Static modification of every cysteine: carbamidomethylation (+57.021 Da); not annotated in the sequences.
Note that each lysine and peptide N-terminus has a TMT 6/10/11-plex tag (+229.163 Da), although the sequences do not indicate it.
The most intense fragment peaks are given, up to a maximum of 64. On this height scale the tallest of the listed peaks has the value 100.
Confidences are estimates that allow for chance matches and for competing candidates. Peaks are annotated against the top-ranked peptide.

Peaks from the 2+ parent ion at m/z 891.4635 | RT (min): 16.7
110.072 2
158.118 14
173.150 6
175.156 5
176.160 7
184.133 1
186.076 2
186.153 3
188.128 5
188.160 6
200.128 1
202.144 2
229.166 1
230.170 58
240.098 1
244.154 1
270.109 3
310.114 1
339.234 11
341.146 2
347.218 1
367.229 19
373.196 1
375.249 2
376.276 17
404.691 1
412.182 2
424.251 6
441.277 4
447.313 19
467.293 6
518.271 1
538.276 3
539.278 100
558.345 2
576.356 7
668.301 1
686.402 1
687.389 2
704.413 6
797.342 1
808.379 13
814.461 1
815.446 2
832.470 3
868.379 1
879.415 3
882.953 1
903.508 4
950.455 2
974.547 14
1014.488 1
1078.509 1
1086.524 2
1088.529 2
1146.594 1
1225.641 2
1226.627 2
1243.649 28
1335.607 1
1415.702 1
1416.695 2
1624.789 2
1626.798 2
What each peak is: 376.276: y1 | 447.313: y2 | 576.356: y3 | 704.413: y4 | 832.470: y5 | 903.508: y6 | 974.547: y7 | 1146.594: y9 | 1243.649: y10 | 1415.702: y12 | 367.229: b1 | 424.251: b2 | 539.278: b3 | 808.379: b6 | 404.691: b6++ | 879.415: b7 | 950.455: b8 | 1078.509: b9 | 1335.607: b11 | 558.345: y3-H2O | 686.402: y4-H2O | 687.389: y4-NH3 | 814.461: y5-H2O | 815.446: y5-NH3 | 1225.641: y10-H2O | 1226.627: y10-NH3 | 339.234: a1 | 882.953: p-NH3++ | 270.109: GDP internal | 341.146: PGDA internal | 412.182: PGDAA internal | 110.072: imm(H) | 230.170: intact tag | 1416.695: y12 isotope
Candidate: HGDPGDAAQQEAK (prob. 99%)
Formula: C69[13C]8H122N20[15N]2O26 | Monoisotopic mass: 1780.9110 Da | Cleavages seen: 11 of 12 | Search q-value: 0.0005 | Order not shown by the fragments: G5-D6

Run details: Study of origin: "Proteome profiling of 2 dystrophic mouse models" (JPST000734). Derived from Mus musculus. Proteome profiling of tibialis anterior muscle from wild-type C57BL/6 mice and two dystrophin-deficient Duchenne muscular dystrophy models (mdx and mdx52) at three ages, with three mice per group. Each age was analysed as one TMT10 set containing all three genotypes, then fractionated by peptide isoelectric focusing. Digested with trypsin. Instrument = Q Exactive; fragmentation = HCD.